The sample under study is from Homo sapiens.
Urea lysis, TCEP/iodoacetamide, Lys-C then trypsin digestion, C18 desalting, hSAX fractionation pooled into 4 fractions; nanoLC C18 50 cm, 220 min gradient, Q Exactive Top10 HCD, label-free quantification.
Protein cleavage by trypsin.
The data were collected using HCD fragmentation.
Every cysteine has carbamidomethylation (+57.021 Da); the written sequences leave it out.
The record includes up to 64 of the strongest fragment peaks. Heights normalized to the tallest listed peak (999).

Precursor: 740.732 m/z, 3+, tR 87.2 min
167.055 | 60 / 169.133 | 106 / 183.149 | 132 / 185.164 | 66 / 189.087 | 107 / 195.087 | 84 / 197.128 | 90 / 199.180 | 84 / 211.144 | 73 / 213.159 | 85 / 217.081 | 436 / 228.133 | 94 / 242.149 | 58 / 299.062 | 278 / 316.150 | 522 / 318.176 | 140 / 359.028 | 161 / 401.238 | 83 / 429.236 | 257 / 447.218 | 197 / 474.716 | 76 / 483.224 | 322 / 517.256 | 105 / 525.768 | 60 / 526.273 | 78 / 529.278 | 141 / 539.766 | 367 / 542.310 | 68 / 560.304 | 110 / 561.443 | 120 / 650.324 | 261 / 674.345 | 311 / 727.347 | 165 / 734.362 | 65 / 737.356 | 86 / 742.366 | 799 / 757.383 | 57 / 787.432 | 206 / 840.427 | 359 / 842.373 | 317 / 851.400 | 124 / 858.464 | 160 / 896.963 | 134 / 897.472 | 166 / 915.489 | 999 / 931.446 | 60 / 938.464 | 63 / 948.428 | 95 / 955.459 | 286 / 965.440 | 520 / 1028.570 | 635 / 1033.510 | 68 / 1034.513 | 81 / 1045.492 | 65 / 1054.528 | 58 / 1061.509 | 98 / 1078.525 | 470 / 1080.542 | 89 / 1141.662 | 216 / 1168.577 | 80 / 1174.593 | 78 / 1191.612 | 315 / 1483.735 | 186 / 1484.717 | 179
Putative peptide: GHLDNISNNLLIGAINIENGK at M+1
ID confidence: 90%
Other candidates: n/a
Elemental formula: C95H159N29O32
Monoisotopic mass: 2218.1706 Da
Share of listed intensity explained: 48%
From protein: Aconitate hydratase, mitochondrial (ACO2, Q99798)
Species: Homo sapiens
Precursor neutral mass: 2219.174 Da (M+1 peak)
Order not fixed by the main ion series: G1-H2, L3-I6, N19-K21
Ion assignments:
y3 318.176
y4 447.218
y5 560.304
y6 674.345
y7 787.432
y8 858.464
y9 915.489
y10 1028.570
y11 1141.662
b2 195.087
b6 650.324
b7 737.356
b8 851.400
b9 965.440
b9++ 483.224
b10 1078.525
b10++ 539.766
b11 1191.612
y9-H2O 897.472
b9-NH3++ 474.716
b11-NH3 1174.593
int(NI) 228.133
int(IGA) 242.149